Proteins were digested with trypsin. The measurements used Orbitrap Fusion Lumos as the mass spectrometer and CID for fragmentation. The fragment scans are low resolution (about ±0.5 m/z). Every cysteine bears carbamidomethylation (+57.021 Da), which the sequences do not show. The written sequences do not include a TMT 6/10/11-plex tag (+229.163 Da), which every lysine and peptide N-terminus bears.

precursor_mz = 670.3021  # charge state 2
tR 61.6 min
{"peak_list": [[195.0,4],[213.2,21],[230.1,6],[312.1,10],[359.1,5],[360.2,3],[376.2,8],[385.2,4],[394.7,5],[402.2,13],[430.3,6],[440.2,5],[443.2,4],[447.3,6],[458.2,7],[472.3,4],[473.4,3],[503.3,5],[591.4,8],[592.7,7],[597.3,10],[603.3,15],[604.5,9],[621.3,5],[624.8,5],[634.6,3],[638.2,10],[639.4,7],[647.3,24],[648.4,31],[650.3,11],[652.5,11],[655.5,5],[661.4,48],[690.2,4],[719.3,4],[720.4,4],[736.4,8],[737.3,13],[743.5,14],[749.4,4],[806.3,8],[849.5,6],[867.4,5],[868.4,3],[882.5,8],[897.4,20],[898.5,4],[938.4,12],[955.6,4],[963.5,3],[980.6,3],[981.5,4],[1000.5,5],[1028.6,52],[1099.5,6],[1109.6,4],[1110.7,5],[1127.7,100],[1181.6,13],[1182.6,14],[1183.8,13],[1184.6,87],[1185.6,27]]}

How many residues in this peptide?
Number of residues: 10.

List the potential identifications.
GDTFSCMVGH
Probability: 99%

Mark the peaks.
- 195.0: y2-H2O
- 213.2: y2
- 312.1: y3
- 402.2: b2
- 443.2: y4
- 503.3: b3
- 603.3: y5
- 650.3: b4
- 661.4: prec-H2O^2
- 690.2: y6
- 719.3: b5-H2O
- 737.3: b5
- 897.4: b6
- 898.5: b6 M+1
- 938.4: y8
- 1000.5: a7
- 1028.6: b7
- 1099.5: a8
- 1109.6: b8-H2O
- 1127.7: b8
- 1184.6: b9
- 1185.6: b9 M+1